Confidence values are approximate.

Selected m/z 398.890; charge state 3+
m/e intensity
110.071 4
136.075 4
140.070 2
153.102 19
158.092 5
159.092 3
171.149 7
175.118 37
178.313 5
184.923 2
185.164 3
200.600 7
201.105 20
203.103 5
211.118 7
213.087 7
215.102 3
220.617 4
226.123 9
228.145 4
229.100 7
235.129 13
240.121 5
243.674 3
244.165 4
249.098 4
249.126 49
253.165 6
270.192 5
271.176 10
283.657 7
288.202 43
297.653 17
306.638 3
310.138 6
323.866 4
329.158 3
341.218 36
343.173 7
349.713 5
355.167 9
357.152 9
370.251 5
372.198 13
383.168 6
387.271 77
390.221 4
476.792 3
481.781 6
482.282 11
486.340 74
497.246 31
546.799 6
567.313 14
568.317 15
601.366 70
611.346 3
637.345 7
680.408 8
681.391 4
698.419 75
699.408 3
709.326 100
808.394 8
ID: ARDGPPDVVLR
Confidence: 99%
PTMs: none
Formula: C51H87N17O16
Monoisotopic mass: 1193.6517 Da
Explained intensity: 72%
Backbone bonds with an ion: 9 of 10
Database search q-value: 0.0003
Labelled peaks:
  175.118 y1 +R
  288.202 y2 +L
  387.271 y3 +V
  486.340 y4 +V
  243.674 y4(2+)
  601.366 y5 +D
  698.419 y6 +P
  349.713 y6(2+)
  228.145 b2 +AR
  343.173 b3 +D
  200.600 b4(2+) +G
  497.246 b5 +P
  249.126 b5(2+)
  297.653 b6(2+) +P
  709.326 b7 +D
  355.167 b7(2+)
  808.394 b8 +V
  158.092 y1-NH3
  270.192 y2-H2O
  271.176 y2-NH3
  680.408 y6-H2O
  681.391 y6-NH3
  211.118 b2-NH3
  383.168 b4-NH3
  240.121 b5-H2O(2+)
  213.087 int(PD)
  215.102 int(DV)
  310.138 int(PPD)
  329.158 int(RDG)

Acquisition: The study's record names Yarrowia lipolytica and Rhodotorula toruloides. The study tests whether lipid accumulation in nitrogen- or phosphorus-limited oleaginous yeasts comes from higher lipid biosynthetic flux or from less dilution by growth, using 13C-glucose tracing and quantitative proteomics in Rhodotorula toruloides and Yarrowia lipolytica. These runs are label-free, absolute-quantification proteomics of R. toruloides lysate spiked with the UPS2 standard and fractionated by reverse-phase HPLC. Cryomilled cells lysed in SDS, reduced, NEM-alkylated, methanol-chloroform precipitated, UPS2 spiked, LysC/trypsin digested, medium-pH reverse-phase fractionated into 24 fractions; label-free DDA on nLC-1200 with Orbitrap Fusion Lumos, 90-min gradient. Sample conditions: strain: IFO0880; material: cells; method: label-free data-dependent acquisition, Orbitrap Fusion Lumos. The digest was prepared with trypsin. Fragmented using HCD.